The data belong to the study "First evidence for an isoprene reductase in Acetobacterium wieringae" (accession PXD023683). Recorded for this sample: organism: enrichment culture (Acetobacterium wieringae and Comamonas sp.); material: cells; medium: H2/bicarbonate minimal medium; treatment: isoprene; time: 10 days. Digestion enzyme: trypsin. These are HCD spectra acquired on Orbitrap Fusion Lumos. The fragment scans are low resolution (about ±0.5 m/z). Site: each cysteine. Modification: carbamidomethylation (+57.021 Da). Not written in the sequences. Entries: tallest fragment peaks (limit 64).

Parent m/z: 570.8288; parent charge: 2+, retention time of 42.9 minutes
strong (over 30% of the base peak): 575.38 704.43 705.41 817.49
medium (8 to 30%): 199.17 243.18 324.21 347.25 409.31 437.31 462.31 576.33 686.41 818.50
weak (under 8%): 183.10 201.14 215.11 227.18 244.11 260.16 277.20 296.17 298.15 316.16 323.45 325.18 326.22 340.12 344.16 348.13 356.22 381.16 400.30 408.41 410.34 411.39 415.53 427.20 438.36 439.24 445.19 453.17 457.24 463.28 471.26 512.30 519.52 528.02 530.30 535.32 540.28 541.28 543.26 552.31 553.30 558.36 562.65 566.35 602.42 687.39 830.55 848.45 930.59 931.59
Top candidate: [-17.0265]-QVLLEIDSLK, 0.99
Modified residues: cyclisation to pyroglutamate on the N-terminus | Calculated mass: 1139.6438 Da | Explained intensity: 72% | Cleavages seen: 7 of 9 | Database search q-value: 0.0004 | Measured neutral mass: 1139.643 Da | Residues the ladder does not order: Q1-V2, L9-K10
Assigned peaks: 704.43 -> y6, 817.49 -> y7, 575.38 -> y5, 705.41 -> y6 isotope, 324.21 -> b3, 462.31 -> y4, 818.50 -> y7 isotope, 686.41 -> y6-H2O, 409.31 -> a4 or y7(2+), 576.33 -> y5 isotope, 347.25 -> y3, 243.18 -> y2-NH3, 437.31 -> b4, 296.17 -> a3, 930.59 -> y8, 183.10 -> a2, 260.16 -> y2, 463.28 -> y4 isotope, 558.36 -> y5-NH3, 566.35 -> b5, 438.36 -> b4 isotope, 931.59 -> y8 isotope